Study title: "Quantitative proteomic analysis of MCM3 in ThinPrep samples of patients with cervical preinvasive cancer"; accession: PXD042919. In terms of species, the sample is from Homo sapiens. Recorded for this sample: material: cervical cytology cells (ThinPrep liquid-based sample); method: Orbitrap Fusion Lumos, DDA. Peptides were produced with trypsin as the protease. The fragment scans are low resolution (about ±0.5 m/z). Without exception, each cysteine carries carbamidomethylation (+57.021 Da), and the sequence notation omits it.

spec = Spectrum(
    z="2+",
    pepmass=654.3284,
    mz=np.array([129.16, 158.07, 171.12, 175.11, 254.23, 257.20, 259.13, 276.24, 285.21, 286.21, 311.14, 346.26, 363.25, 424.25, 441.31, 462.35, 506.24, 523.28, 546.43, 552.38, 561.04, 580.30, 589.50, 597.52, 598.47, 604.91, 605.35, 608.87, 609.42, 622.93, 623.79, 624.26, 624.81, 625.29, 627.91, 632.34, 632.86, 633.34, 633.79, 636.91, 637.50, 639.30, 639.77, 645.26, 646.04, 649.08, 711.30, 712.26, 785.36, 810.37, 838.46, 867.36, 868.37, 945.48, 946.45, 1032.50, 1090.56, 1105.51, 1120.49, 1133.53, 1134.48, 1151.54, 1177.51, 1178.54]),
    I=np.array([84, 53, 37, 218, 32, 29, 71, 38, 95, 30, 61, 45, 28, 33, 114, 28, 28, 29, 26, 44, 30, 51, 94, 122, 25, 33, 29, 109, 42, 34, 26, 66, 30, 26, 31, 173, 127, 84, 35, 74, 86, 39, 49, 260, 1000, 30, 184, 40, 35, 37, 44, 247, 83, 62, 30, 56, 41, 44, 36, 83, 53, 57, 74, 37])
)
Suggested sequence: LGGGRGVSTCSTR (confident)
Calculated monoisotopic mass: 1306.6412 Da
Matched intensity: 48%
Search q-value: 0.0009
Source protein: Keratin, type I cytoskeletal 13 (KRT13, P13646)
Position in protein: 23-35
Neutral mass: 1306.642 Da
Cleavage: one end was not made by the enzyme
Stretches of unproven order: L1-G2
Peaks accounted for: y1-NH3 = 158.07; b2 = 171.12; y1 = 175.11; a4 = 257.20; y2-NH3 = 259.13; y2 = 276.24; b4 = 285.21; y3-NH3 = 346.26; y3 = 363.25; b5-NH3 = 424.25; b5 = 441.31; y4-NH3 = 506.24; y4 = 523.28; b7-NH3 = 580.30; b7 or y12^2 = 597.52; y5 = 624.26; precursor-H2O^2 = 645.26; y6 = 711.30; y6 isotope = 712.26; b9 = 785.36; y7 = 810.37; y8 = 867.36; y8 isotope = 868.37; b10 = 945.48; b10 isotope = 946.45; b11 = 1032.50; a12 = 1105.51; y11-NH3 = 1120.49; b12 = 1133.53; b12 isotope = 1134.48; y12-NH3 = 1177.51; y12-NH3 isotope = 1178.54